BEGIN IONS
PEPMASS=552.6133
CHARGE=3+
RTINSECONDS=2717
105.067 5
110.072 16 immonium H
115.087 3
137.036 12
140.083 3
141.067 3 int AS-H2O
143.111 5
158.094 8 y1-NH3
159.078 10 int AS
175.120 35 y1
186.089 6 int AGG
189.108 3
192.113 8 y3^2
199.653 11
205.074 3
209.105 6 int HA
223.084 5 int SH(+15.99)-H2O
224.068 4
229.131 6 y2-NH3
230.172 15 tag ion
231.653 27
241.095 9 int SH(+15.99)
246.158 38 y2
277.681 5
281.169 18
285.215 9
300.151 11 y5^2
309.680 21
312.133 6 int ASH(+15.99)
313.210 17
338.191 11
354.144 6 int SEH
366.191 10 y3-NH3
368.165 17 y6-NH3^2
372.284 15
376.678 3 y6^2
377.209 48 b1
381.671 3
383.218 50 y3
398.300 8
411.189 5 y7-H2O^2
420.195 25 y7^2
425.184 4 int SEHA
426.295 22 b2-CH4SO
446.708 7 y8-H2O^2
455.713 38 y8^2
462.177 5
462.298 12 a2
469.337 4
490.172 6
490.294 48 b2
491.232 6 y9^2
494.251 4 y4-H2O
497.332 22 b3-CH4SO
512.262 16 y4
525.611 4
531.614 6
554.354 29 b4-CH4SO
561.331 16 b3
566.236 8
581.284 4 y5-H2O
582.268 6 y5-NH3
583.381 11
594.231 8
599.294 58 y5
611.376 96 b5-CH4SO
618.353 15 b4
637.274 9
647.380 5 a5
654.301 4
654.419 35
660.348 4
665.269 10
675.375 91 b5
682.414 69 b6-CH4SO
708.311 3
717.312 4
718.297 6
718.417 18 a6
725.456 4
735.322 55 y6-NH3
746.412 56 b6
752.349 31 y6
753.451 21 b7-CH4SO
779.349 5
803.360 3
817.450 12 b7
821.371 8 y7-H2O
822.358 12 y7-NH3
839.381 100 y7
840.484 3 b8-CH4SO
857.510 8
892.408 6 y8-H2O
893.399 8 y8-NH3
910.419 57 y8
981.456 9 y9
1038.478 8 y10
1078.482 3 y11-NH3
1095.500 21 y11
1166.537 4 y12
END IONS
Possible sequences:
1. (+229.16)-M(+15.99)IAGGAASH(+15.99)SEHAR [good, 90%]
PTMs: a TMT 6/10/11-plex tag on the N-terminus, oxidation on M1 and oxidation on H9 | Monoisotopic mass: 1654.8048 Da | Mass error: +8.0 ppm | Backbone bonds with an ion: 13 of 13 | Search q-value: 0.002 | Protein's organism: Desulfitobacterium hafniense | Neutral mass: 1654.818 Da | Residues whose order the peaks leave open: none

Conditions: Sample origin: Desulfitobacterium hafniense DCB-2. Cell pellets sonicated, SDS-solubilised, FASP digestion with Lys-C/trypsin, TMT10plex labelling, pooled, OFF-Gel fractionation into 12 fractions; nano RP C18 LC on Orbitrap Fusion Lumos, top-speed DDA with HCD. Sample details: strain: DCB-2; material: cells; extract: OFF-Gel peptide fraction; fraction: 10. enzyme=trypsin. The instrument in this experiment was Orbitrap Fusion Lumos; ions were fragmented by HCD.